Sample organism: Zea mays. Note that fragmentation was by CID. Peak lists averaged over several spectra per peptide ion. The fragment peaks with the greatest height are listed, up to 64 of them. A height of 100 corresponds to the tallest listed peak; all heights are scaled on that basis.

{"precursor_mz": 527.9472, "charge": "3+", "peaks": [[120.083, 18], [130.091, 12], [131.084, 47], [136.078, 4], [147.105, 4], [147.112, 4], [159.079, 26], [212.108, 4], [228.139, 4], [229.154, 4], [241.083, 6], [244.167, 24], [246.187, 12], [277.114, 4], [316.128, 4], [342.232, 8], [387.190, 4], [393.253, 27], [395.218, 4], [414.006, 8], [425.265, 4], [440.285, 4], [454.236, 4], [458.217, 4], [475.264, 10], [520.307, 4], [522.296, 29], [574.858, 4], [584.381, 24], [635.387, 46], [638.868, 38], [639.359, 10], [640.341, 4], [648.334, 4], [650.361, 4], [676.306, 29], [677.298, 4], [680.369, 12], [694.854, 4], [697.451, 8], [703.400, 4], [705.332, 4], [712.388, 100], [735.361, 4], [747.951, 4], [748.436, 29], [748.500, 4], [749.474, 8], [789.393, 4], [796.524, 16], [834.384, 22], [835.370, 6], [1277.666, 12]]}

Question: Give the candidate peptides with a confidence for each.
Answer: SAFQRDEIIEFVK
P(correct): 0.99

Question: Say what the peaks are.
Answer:
m/z 712.388: y11 2+
m/z 131.084: a2
m/z 635.387: y5
m/z 638.868: y10 2+
m/z 522.296: y4
m/z 748.436: y6
m/z 393.253: y3
m/z 159.079: b2
m/z 834.384: b7
m/z 120.083: F immonium
m/z 130.091: y1-NH3
m/z 246.187: y2
m/z 475.264: y11 3+
m/z 639.359: y10 2+ M+1
m/z 147.112: y1
m/z 229.154: y2-NH3
m/z 703.400: y11-H2O 2+
m/z 705.332: b6